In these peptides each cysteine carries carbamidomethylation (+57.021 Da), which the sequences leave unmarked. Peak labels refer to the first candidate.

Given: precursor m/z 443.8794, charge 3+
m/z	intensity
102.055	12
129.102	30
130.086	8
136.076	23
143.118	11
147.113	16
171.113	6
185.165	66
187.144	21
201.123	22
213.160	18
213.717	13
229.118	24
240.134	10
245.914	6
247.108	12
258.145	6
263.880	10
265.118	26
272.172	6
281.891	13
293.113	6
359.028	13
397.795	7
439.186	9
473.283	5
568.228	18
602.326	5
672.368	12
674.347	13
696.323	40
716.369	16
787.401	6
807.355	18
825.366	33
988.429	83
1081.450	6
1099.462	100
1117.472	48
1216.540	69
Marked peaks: y1 +K = 147.113; y3 +M[+31.9898]E = 439.186; y4 +E = 568.228; y5 +K = 696.323; y6 +E = 825.366; y7 +Y = 988.429; y8 +E = 1117.472; y9 +V = 1216.540; b2 +IV = 213.160; y1-H2O = 129.102; y1-NH3 = 130.086; y2-H2O = 258.145; y6-H2O = 807.355; y8-H2O = 1099.462; a2 = 185.165; internal VE-CO = 201.123; internal VE = 229.118; internal EY-CO = 265.118; internal EY = 293.113; imm. E = 102.055; imm. Y = 136.076
Sequence: IVEYEKEM[+31.9898]EK
ID confidence: 0.90
Modified residues: dioxidation on M8
Chemical formula: C57H92N12O22S
Calculated monoisotopic mass: 1328.6170 Da
Matched intensity: 78%
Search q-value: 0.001
Protein: ATP synthase peripheral stalk subunit d, mitochondrial (ATP5PD, O75947)
Protein's organism: Homo sapiens
Residues the ladder does not order: M8-E9

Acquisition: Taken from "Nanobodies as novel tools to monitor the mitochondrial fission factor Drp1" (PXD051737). Species sampled: Homo sapiens. Sample conditions: strain: HEK293; material: cell lysate pull-down (bound fraction); extract: nanotrap immunoprecipitation. The peptides come from proteins digested with trypsin. Acquisition instrument: Q Exactive HF. Fragment m/z values are singly charged equivalents where a charge could be assigned, and as recorded otherwise.